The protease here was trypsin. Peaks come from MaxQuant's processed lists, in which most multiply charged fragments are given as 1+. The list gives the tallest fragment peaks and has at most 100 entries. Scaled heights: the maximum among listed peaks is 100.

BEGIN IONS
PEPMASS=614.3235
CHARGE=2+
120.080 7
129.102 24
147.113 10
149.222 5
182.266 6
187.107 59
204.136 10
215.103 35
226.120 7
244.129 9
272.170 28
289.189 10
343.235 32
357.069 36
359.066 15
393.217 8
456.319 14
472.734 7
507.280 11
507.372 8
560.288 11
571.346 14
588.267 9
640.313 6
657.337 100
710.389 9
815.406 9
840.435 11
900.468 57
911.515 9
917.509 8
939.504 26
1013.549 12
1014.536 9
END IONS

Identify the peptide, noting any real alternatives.
DVIDKPPC(cam)VGK [99%]

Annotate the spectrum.
147.113 → y1+
204.136 → y2+
560.288 → y5+
657.337 → y6+
393.217 → y7++
900.468 → y8+
1013.549 → y9+
507.280 → y9++
215.103 → b2+
129.102 → y1-H2O+
640.313 → y6-NH3+
187.107 → a2+
244.129 → internal-DK

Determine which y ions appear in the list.
y1, y2, y5, y6, y7, y8 and y9.

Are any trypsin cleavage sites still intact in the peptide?
Missed cleavages: none.

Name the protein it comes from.
Uncharacterized protein LOC113500711 (LOC113500711, A0A7E5W9S7, Trichoplusia ni), residues 88 to 98.